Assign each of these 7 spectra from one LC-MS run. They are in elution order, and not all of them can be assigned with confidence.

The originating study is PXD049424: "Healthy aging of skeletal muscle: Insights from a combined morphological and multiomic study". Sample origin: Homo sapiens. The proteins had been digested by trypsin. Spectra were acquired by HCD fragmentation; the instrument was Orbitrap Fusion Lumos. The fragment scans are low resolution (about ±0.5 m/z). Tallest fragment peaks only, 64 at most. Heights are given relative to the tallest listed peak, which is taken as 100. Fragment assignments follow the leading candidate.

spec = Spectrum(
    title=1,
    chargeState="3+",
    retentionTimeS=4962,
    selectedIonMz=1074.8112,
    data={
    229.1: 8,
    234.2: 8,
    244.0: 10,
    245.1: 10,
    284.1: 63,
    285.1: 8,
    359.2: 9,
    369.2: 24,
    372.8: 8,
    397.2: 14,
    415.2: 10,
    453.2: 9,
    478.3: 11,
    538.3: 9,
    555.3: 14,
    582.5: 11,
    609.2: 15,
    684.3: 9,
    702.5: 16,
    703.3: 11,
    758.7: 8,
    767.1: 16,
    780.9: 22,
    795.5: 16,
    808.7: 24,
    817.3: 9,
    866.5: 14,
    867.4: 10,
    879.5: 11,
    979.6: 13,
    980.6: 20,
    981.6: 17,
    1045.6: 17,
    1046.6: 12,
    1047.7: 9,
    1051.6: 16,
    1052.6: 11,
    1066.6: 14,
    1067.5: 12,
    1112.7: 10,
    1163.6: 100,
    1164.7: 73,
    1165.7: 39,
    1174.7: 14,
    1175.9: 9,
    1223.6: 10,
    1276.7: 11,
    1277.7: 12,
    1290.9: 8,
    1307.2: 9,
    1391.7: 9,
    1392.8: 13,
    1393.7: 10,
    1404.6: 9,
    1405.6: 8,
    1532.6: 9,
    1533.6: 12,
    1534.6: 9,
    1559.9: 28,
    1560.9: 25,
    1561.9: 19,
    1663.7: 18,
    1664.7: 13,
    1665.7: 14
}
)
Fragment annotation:
y2 +SK 234.2
y7 795.5
y8 +A 866.5
y9 +L 979.6
y10 +S 1066.6
y11 +P 1163.6
y11²⁺ 582.5
y12 +L 1276.7
y13 +D 1391.7
y15 +PA 1559.9
b5 817.3
b7 +EV 1045.6
b8 +E 1174.7
b10²⁺ +ND 702.5
b11 +E 1532.6
b11²⁺ 767.1
b12 +M 1663.7
y8 iso1 867.4
b7 iso1 1046.6
y11 iso1 1164.7
b8 iso1 1175.9
y15 iso1 1560.9
b12 iso1 1664.7
Match: SHC(gsh)IAEVENDEMPADLPSLAADFVESK (fair)

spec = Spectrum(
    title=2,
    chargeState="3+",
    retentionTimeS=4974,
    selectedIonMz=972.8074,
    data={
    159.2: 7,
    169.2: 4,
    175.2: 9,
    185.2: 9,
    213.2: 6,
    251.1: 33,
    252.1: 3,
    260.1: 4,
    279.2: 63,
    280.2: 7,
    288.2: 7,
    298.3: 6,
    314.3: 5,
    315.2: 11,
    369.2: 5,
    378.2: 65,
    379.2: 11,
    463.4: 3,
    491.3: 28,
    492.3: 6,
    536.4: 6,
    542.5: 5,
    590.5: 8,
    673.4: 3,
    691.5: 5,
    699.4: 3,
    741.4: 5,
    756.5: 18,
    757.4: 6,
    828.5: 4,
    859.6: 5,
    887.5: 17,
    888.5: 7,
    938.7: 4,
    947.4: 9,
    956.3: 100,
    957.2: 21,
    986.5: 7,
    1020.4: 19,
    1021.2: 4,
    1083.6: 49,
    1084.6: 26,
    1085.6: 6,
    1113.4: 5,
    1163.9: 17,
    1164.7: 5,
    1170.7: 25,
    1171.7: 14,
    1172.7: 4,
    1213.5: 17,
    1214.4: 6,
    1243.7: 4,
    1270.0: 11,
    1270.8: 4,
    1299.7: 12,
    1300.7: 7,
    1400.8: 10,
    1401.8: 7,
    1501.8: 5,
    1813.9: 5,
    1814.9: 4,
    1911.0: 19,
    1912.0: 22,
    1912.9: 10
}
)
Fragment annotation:
y1 +R 175.2
y4 +FVD 536.4
y5 +Y 699.4
y6 +G 756.5
y7 +M 887.5
y8 +V 986.5
y9 +P 1083.6
y9²⁺ 542.5
y10 +S 1170.7
y11 +E 1299.7
y12 +T 1400.8
y13 +T 1501.8
y17²⁺ 956.3
y18²⁺ +K 1020.4
y20²⁺ +TW 1163.9
y21²⁺ +V 1213.5
y22²⁺ +I 1270.0
b2 +DY 279.2
b3 +V 378.2
b4 +I 491.3
b5 +V 590.5
b6 +T 691.5
b6-H2O 673.4
a2 251.1
a4 463.4
imm(W) 159.2
b3 iso1 379.2
b4 iso1 492.3
y6 iso1 757.4
y7 iso1 888.5
y10 iso1 1171.7
y11 iso1 1300.7
y12 iso1 1401.8
Match: DYVIVTWKPPN(deam)TTTESPVMGYFVDR (fair)

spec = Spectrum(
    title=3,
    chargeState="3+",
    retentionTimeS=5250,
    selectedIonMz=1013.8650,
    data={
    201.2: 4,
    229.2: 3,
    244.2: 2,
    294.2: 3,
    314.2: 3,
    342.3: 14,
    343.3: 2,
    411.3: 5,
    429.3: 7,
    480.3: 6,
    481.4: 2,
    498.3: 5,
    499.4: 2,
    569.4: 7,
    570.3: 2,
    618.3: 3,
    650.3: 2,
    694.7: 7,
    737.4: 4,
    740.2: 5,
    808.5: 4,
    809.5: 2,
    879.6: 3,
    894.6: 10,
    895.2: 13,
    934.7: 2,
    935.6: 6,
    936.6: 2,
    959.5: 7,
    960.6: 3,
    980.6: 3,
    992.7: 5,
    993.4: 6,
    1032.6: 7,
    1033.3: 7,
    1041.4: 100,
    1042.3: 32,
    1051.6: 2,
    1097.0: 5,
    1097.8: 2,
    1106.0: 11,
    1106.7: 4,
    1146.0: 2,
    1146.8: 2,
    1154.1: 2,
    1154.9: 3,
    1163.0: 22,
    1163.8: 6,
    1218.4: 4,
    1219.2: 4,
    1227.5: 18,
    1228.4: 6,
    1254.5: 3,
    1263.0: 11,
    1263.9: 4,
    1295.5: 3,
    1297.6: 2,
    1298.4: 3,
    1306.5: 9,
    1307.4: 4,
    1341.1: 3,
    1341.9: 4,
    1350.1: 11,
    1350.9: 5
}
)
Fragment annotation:
y8 935.6
y15²⁺ 894.6
y17²⁺ +PV 992.7
y18²⁺ +P 1041.4
y19²⁺ +E 1106.0
y20²⁺ +N 1163.0
y21²⁺ +E 1227.5
y23²⁺ +SA 1306.5
y24²⁺ +S 1350.1
b2 +(fo)-SL 229.2
b3 +L 342.3
b4 +S 429.3
b9 959.5
b4-H2O 411.3
b6-H2O 569.4
a2 201.2
a3 314.2
y22²⁺ or b23²⁺ 1263.0
b6-H2O iso1 570.3
y8 iso1 936.6
b9 iso1 960.6
Match: (fo)-SLLSSAENEPPVPLVSNWRPPQPINNR (fair); else S(fo)LLSSAENEPPVPLVSNWRPPQPINNR (speculative)
The doubt is over which residue is modified.

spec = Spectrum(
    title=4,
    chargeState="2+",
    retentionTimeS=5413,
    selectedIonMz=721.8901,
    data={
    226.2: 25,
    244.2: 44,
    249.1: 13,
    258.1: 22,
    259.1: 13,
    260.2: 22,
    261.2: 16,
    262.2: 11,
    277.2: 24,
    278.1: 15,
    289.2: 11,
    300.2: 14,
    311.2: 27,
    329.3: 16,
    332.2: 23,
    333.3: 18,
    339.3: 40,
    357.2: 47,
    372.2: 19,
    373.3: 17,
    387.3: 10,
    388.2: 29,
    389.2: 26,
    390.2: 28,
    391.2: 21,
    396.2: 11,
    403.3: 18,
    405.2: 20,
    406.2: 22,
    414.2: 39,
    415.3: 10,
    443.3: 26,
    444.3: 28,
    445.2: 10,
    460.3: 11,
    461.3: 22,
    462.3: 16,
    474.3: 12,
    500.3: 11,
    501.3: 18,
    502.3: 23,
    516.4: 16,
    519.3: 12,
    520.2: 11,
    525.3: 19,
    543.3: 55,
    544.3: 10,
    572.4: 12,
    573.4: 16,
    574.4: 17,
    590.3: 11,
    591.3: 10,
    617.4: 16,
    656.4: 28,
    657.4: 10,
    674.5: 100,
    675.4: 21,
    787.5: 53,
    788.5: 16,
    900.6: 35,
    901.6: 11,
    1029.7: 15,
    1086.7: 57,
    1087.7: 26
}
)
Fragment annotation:
y3 +AAK 289.2
y4 +N 403.3
y5 +L 516.4
y6 +T 617.4
y7 +G 674.5
y8 +I 787.5
y9 +L 900.6
y10 +E 1029.7
y11 +G 1086.7
b2 +(fo)-QS 244.2
b3 +L 357.2
b4 +G 414.2
b5 +E 543.3
b6 +L 656.4
b2-H2O 226.2
b3-H2O 339.3
b4-H2O 396.2
b5-H2O 525.3
a3 329.3
b4 iso1 415.3
b5 iso1 544.3
y7 iso1 675.4
y8 iso1 788.5
y9 iso1 901.6
y11 iso1 1087.7
Match: (fo)-QSLGELIGTLNAAK (good)

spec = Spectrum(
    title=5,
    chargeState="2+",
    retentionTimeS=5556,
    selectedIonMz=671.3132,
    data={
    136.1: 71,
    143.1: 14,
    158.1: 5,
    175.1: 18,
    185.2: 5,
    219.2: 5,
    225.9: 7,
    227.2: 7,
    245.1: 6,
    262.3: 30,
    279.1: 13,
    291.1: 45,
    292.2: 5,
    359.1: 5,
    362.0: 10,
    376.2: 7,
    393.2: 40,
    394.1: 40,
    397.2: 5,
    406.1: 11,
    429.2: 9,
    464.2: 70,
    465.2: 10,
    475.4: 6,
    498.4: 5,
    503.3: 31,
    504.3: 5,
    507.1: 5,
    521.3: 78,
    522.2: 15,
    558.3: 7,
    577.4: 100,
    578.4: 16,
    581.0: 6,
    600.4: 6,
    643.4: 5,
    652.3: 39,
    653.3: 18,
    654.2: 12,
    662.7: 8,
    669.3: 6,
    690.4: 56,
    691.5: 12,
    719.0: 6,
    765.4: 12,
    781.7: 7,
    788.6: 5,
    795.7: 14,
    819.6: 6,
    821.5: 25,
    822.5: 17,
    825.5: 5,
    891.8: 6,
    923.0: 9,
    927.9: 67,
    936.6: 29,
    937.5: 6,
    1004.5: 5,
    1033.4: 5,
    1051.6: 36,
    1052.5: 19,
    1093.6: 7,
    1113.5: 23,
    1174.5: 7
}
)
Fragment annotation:
y1 +R 175.1
y2 +S 262.3
y3 +M 393.2
y4 +A 464.2
y5 +L 577.4
y6 +I 690.4
y7 +M 821.5
y8 +D 936.6
y9 +D 1051.6
b2 +(fo)-VY 291.1
b3 +D 406.1
b4 +D 521.3
b5 +M 652.3
b6 +I 765.4
y1-NH3 158.1
y2-NH3 245.1
y3-NH3 376.2
b4-H2O 503.3
imm(Y) 136.1
y4 iso1 465.2
b4-H2O iso1 504.3
b4 iso1 522.2
y5 iso1 578.4
b5 iso1 653.3
y6 iso1 691.5
y8 iso1 937.5
y9 iso1 1052.5
Match: (fo)-VYDDMILAMSR (good)

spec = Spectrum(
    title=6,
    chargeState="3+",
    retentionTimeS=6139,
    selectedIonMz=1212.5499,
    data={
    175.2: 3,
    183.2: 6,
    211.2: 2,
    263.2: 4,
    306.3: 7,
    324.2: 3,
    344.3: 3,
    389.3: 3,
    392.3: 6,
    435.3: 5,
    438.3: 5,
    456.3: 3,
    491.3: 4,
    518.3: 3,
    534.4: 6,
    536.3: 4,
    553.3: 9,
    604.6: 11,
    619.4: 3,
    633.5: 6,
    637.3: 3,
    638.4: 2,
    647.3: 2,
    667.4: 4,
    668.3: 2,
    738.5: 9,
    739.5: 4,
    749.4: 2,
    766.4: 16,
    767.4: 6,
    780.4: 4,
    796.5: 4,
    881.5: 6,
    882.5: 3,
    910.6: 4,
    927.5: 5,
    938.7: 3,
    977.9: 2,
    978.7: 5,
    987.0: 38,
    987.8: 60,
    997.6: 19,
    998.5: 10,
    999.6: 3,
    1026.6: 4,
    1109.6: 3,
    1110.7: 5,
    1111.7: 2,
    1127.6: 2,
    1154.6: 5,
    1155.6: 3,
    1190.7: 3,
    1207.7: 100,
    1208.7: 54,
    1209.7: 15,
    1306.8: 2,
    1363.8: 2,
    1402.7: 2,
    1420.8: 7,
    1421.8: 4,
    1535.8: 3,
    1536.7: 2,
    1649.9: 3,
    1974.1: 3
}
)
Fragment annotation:
y1 +R 175.2
y2 +M 306.3
y3 +E 435.3
y4 +V 534.4
y5 +V 633.5
y6 +Y 796.5
y7 +N 910.6
y8 +S 997.6
y9 +I 1110.7
y10 +P 1207.7
y10²⁺ 604.6
y11 +V 1306.8
y12 +G 1363.8
y13 +G 1420.8
y14 +D 1535.8
y15 +N 1649.9
y17²⁺ +PE 938.7
y18²⁺ +P 987.0
b2 +FD 263.2
b3 +E 392.3
b4 +V 491.3
b7 +SSD 780.4
b8 +F 927.5
b9 +V 1026.6
b10 +T 1127.6
y10-NH3 1190.7
b6-H2O 647.3
b10-H2O 1109.6
y8 iso1 998.5
y9 iso1 1111.7
y10 iso1 1208.7
y13 iso1 1421.8
y14 iso1 1536.7
Match: FDEVSSDFVTFSWDPPENDGGVPISNYVVEMR with an M+1 precursor (good)

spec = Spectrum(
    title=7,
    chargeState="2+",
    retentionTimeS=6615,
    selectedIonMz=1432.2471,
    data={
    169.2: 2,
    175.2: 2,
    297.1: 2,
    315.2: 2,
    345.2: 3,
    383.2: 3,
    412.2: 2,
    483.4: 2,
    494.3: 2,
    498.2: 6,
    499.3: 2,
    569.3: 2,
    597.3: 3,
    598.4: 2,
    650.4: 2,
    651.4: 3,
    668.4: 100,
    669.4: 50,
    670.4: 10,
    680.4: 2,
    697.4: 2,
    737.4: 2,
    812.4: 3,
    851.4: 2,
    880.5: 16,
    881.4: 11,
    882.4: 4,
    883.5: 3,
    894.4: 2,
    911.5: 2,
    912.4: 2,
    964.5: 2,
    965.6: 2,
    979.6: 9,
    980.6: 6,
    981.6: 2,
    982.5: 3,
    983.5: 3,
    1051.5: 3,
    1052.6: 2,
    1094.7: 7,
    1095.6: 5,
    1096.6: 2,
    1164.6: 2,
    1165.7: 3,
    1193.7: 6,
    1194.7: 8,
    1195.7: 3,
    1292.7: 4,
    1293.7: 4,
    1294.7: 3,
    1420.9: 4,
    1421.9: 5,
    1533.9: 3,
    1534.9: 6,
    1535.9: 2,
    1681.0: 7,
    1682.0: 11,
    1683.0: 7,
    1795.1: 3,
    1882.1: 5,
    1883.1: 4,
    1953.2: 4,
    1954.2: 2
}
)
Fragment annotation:
y1 +R 175.2
y3 +AV 345.2
y6 +PPE 668.4
y8 +PD 880.5
y9 +V 979.6
y10 +D 1094.7
y11 +V 1193.7
y12 +V 1292.7
y13 +Q(deam) 1421.9
y14 +L 1534.9
y15 +F 1682.0
y16 +I 1795.1
y17 +S 1882.1
y18 +A 1953.2
b3 +VTN 315.2
b4 +P 412.2
b7 +VGE 697.4
b8 +D 812.4
b9 +V 911.5
b10 +A 982.5
y6-H2O 650.4
y6-NH3 651.4
b3-H2O 297.1
b5-NH3 494.3
b7-NH3 680.4
b9-NH3 894.4
b10-H2O 964.5
b10-NH3 965.6
b11-H2O 1051.5
b12-H2O 1164.6
b12-NH3 1165.7
y6 iso1 669.4
y8 iso1 881.4
y9 iso1 980.6
y10 iso1 1095.6
y14 iso1 1535.9
y15 iso1 1683.0
y17 iso1 1883.1
y18 iso1 1954.2
Match: VTNPVGEDVASIFLQ(deam)VVDVPDPPEAVR (fair); else VTNPVGEDVASIFLQVVDVPDPPEAVR with an M+1 precursor (speculative)
The extra dalton could be deamidation or an isotope peak.